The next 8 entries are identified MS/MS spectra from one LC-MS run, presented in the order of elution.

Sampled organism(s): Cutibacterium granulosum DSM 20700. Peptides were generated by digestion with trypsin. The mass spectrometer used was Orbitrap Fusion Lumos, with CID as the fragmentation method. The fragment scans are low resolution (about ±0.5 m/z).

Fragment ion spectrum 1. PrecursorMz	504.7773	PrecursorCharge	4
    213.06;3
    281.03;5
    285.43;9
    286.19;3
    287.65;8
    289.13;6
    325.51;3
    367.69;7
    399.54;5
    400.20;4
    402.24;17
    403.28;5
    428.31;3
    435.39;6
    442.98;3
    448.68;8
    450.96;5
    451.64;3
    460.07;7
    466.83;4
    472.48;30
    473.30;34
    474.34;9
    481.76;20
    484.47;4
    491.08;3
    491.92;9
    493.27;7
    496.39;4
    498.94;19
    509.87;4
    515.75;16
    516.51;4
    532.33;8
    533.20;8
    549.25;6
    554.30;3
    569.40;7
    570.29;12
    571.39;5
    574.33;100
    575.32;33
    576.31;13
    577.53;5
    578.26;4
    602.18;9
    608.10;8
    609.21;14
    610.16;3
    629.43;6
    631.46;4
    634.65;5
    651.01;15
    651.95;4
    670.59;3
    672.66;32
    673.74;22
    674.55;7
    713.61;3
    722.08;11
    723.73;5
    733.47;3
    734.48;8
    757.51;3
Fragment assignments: 289.13 is y2, 402.24 is y3, 473.30 is y4, 574.33 is y5, 672.66 is b11 2+, 448.68 is b11 3+, 722.08 is b12 2+, 481.76 is b12 3+, 403.28 is y3 M+1, 474.34 is y4 M+1, 575.32 is y5 M+1
Likeliest peptide: IKENLDKNLM[Oxidation]QVTALNR [99%]
PTMs: oxidation on M10; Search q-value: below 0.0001

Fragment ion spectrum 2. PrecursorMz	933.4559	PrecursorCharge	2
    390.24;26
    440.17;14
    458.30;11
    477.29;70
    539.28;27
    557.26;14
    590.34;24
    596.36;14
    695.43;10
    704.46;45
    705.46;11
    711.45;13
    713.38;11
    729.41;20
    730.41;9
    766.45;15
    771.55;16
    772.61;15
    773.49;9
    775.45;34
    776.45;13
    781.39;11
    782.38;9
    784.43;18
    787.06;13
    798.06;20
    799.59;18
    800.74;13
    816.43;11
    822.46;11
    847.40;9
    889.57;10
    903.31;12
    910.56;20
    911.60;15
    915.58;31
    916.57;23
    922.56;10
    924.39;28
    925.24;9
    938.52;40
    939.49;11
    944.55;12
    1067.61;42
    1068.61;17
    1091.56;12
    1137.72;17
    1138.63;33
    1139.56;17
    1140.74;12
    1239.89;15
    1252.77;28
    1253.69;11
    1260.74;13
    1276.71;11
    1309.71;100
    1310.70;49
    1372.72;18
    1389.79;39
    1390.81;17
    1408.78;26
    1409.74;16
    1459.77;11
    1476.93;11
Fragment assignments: 390.24 is y3, 477.29 is y4, 590.34 is y5, 704.46 is y6, 775.45 is y7, 938.52 is y8, 1067.61 is y9, 1138.63 is y10, 1252.77 is y11, 1309.71 is y12, 1408.78 is y13, 798.06 is y15 2+, 458.30 is b5, 557.26 is b6, 799.59 is b9, 1091.56 is b11, 1276.71 is b13, 1389.79 is b14, 539.28 is b6-H2O, 596.36 is b7-H2O, 711.45 is b8-NH3, 781.39 is b9-H2O, 910.56 is b10-H2O, 1372.72 is b14-NH3, 1459.77 is b15-NH3, 924.39 is prec-H2O 2+, 705.46 is y6 M+1, 776.45 is y7 M+1, 911.60 is b10-H2O M+1, 939.49 is y8 M+1, 1068.61 is y9 M+1, 1139.56 is y10 M+1, 1253.69 is y11 M+1, 1310.70 is y12 M+1, 1390.81 is b14 M+1, 1409.74 is y13 M+1
Likeliest peptide: ATVGEVGNAEYANISWGK [99%]
PTMs: none; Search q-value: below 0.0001

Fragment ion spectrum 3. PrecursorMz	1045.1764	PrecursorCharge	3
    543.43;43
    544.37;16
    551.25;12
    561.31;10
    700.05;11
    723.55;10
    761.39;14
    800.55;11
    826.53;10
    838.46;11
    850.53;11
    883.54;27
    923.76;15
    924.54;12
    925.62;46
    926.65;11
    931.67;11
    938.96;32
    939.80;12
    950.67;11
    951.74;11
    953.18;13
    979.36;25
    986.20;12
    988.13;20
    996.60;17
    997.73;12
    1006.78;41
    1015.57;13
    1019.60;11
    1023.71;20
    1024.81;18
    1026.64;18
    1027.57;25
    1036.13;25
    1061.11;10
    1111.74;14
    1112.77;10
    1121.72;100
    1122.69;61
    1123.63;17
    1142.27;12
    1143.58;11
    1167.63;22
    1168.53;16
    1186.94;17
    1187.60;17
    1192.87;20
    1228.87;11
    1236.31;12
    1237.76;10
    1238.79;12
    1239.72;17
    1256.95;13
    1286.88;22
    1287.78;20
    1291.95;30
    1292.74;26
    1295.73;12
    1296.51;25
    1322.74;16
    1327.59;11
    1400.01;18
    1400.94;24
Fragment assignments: 826.53 is y7, 883.54 is y8, 996.60 is y9, 1400.94 is y12, 1237.76 is y21 2+, 1322.74 is y23 2+, 561.31 is b6, 988.13 is b18 2+, 543.43 is b6-H2O, 544.37 is b6-H2O M+1, 997.73 is y9 M+1
Likeliest peptide: GFGDIAVDSDNKYMYGIQYIGGWKPNPK [90%]
PTMs: none; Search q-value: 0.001

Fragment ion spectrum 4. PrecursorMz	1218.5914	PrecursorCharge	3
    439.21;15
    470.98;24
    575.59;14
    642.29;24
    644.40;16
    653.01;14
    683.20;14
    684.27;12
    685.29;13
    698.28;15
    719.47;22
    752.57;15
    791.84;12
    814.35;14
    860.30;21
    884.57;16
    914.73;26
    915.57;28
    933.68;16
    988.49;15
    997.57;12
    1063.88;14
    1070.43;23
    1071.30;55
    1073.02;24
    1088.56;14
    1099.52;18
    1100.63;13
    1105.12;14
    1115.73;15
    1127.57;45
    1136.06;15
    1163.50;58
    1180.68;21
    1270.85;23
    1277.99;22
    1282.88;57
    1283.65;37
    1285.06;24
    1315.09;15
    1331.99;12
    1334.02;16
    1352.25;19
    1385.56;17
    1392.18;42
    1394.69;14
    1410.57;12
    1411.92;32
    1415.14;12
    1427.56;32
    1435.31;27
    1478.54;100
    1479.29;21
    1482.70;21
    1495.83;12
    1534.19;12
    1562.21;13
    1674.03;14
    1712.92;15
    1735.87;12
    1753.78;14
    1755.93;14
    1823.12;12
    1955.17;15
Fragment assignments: 719.47 is y6, 1282.88 is y11, 1410.57 is y12, 1070.43 is y19 2+, 1334.02 is y24 2+, 1534.19 is y28 2+, 988.49 is b10, 1411.92 is b27 2+, 683.20 is b7-H2O, 1099.52 is b11-NH3, 1088.56 is a11, 1100.63 is b11-NH3 M+1
Likeliest peptide: TEDGANITADQITALGQWDATAQPSHEIQFTPAR [90%]
PTMs: none; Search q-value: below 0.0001

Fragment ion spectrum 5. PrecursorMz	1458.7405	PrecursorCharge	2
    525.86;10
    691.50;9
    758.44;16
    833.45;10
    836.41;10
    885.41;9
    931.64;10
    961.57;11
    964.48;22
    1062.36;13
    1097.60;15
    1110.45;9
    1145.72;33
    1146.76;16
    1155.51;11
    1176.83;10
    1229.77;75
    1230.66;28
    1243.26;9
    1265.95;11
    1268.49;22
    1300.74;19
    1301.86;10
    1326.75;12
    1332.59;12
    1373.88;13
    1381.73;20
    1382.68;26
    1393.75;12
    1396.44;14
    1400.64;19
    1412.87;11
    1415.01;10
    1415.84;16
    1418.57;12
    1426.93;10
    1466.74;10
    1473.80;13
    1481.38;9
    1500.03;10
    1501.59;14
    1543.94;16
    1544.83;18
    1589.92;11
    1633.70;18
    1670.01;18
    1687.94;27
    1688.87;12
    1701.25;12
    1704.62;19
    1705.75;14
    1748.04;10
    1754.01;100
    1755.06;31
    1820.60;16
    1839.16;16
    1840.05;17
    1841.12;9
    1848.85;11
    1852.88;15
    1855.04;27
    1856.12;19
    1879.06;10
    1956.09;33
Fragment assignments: 758.44 is y7, 1229.77 is y11, 1300.74 is y12, 1415.84 is y13, 1543.94 is y15, 1754.01 is y17, 1855.04 is y18, 1956.09 is y19, 833.45 is b8, 961.57 is b10, 1373.88 is b14, 1687.94 is b18, 1145.72 is b12-H2O, 1412.87 is b15-H2O, 1670.01 is b18-H2O, 1146.76 is b12-H2O M+1, 1230.66 is y11 M+1, 1301.86 is y12 M+1, 1544.83 is y15 M+1, 1688.87 is b18 M+1, 1755.06 is y17 M+1, 1856.12 is y18 M+1
Likeliest peptide: TDVVITGFGATTPLGADAPSTWQGLVEGR [90%]
PTMs: none; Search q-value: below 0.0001

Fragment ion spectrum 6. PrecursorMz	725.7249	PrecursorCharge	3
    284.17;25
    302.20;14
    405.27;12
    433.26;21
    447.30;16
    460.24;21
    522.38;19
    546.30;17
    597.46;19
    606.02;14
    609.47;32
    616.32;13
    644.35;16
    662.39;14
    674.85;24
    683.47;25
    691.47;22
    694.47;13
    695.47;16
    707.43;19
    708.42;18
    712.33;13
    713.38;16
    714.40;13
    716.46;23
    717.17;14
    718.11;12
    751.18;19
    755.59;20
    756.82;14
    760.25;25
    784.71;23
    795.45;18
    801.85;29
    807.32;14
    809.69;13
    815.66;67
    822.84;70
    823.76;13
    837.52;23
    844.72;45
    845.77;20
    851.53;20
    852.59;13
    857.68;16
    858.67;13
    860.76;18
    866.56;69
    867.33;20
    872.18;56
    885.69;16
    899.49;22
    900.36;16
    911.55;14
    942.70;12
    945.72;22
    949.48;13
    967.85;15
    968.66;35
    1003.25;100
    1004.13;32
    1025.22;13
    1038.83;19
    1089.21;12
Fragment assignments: 694.47 is y12 2+, 751.18 is y13 2+, 815.66 is y14 2+, 872.18 is y15 2+, 945.72 is y16 2+, 1003.25 is y17 2+, 1038.83 is y18 2+, 433.26 is b4, 546.30 is b5, 609.47 is b11 2+
Likeliest peptide: VADFIELAEVMVLDALDRR [90%]
PTMs: none; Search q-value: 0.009

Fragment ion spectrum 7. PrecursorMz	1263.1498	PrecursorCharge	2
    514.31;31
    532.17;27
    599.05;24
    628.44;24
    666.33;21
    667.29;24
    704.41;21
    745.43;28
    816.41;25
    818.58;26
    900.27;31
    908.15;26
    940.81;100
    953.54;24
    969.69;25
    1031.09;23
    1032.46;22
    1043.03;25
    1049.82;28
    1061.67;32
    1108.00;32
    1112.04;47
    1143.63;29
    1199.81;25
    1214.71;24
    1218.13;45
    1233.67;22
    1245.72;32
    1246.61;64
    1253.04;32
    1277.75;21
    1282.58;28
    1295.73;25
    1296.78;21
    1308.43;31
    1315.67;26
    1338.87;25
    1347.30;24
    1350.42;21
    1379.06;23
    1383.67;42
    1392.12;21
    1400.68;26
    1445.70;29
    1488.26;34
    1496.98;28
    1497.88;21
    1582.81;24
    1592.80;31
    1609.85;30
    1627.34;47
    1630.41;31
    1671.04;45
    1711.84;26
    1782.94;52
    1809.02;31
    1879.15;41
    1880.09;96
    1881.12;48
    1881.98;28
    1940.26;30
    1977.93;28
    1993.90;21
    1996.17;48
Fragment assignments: 816.41 is y8, 628.44 is y11 2+, 1383.67 is y12, 1496.98 is y13, 1609.85 is y14, 1879.15 is y17, 1993.90 is y18, 532.17 is b5, 514.31 is b5-H2O, 1400.68 is b13-NH3, 1977.93 is b18-NH3, 1497.88 is y13 M+1
Likeliest peptide: ATFLVDPDGIIQFYELTAEGIGR [90%]
PTMs: none; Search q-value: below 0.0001

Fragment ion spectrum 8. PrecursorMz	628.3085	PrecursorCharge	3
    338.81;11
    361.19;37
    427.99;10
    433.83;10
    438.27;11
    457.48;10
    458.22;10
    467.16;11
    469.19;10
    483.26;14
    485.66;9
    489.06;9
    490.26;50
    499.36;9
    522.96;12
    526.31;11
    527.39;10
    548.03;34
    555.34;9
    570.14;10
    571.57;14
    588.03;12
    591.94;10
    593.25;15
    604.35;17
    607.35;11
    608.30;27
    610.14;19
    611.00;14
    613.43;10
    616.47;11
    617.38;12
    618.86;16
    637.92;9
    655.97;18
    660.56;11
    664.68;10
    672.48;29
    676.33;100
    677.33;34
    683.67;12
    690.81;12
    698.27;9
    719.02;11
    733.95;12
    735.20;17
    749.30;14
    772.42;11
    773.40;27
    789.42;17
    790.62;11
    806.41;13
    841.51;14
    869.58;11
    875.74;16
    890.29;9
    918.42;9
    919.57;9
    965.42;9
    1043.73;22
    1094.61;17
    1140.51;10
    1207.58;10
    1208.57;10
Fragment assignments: 361.19 is y3, 490.26 is y4, 676.33 is y5, 338.81 is y5 2+, 789.42 is y6, 918.42 is y7, 433.83 is b8 2+, 965.42 is b9, 483.26 is b9 2+, 548.03 is b10 2+, 1207.58 is b11, 604.35 is b11 2+, 772.42 is y6-NH3, 677.33 is y5 M+1
Likeliest peptide: AGWVEHDAVEIWESVR [90%]
PTMs: none; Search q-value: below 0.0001